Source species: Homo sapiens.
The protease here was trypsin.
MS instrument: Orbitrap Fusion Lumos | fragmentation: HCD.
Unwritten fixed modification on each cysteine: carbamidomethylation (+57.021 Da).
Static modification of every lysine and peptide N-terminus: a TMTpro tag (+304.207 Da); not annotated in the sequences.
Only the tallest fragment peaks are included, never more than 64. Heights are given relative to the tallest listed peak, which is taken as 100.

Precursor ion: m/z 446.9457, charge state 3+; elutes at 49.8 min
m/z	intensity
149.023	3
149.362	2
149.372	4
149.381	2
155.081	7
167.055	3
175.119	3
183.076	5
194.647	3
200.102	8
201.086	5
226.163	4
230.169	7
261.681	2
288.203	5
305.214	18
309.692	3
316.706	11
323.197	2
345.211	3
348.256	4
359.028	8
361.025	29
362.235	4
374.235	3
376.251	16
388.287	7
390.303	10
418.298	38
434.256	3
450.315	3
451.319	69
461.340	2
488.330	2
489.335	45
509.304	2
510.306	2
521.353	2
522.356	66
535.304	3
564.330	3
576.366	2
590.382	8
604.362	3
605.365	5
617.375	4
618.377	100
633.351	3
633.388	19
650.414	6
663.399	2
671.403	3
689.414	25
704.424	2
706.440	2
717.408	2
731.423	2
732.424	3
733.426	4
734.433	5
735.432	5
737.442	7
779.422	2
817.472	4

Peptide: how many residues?
Residues: 7.

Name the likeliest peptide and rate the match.
IAEAQAK
Est. probability: 99%
Also possible: none in contention

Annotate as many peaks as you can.
int AE-H2O 183.076
int AQ 200.102
int AE 201.086
y1++ 226.163
y2++ 261.681
intact tag 305.214
a1 390.303
b1 418.298
y1 451.319
a2 461.340
b2 489.335
y2 522.356
a3 590.382
b3 618.377
y3-NH3 633.388
y3 650.414
b4-H2O 671.403
b4 689.414
y4-NH3 704.424
b5 817.472

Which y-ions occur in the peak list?
y1, y2 and y3.

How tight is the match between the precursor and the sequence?
Since the calculated m/z is 446.9461, the error works out to -0.8 ppm.

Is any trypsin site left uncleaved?
Count: 0.

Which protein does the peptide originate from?
Arginine and glutamate-rich protein 1 (ARGLU1, Q9NWB6), residues 212 to 218.